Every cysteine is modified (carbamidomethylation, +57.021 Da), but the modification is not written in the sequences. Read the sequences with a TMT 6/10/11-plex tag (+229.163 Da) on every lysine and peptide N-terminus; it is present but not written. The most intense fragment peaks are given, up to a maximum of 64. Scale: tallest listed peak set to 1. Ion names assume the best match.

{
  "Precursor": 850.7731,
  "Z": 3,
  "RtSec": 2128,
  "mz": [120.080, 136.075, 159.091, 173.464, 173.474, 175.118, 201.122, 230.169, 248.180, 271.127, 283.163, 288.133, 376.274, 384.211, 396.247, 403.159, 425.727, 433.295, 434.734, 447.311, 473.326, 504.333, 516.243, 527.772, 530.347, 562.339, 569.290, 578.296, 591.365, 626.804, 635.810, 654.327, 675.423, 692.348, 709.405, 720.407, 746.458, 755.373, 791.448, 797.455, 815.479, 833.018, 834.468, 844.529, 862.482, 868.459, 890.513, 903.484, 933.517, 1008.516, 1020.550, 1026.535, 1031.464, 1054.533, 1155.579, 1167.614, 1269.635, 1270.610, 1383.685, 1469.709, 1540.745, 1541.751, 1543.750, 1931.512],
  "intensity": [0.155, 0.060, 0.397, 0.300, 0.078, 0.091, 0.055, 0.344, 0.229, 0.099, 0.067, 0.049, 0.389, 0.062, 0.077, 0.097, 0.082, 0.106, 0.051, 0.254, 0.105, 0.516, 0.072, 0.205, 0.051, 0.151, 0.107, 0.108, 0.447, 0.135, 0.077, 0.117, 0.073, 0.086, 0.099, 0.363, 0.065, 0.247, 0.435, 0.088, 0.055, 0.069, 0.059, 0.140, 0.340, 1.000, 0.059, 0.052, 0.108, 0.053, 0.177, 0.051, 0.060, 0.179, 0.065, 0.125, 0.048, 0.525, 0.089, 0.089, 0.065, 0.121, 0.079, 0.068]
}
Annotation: 376.274 (y1 +K); 447.311 (y2 +A); 504.333 (y3 +G); 591.365 (y4 +S); 720.407 (y5 +E); 791.448 (y6 +A); 862.482 (y7 +A); 933.517 (y8 +A); 1020.550 (y9 +S); 1167.614 (y10 +F); 654.327 (b4); 755.373 (b5 +T); 868.459 (b6 +L); 1054.533 (b7 +W); 1155.579 (b8 +T); 1270.610 (b9 +D); 1383.685 (b10 +I); 288.133 (int. WT); 403.159 (int. WTD); 516.243 (int. LWTD); 120.080 (immonium F); 136.075 (immonium Y); 159.091 (immonium W); 230.169 (tag ion)
First choice: SSSYTLWTDIFSAAAESGAK
Confidence: 99%
Not ruled out: none
Calculated mass: 2549.3055 Da; Explained intensity: 64%; Backbone bonds with an ion: 16 of 19; From protein: Homoserine dehydrogenase (CTHT_0043810, G0S8X8); Taxon: Chaetomium thermophilum; Termini: one end was not made by the enzyme; Stretches of unproven order: S1-Y4

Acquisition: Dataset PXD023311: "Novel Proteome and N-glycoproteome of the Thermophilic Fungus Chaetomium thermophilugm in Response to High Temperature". The sample material stems from Thermochaetoides thermophila. Sample details: strain: CGMCC 3.17990; material: mycelium; medium: CCM medium; time: 3 days growth; temperature: 30, 50 and 55 °C mixed in one TMT set; fraction: 13. The peptides result from digestion with trypsin. Instrument = Q Exactive Plus; fragmentation = HCD.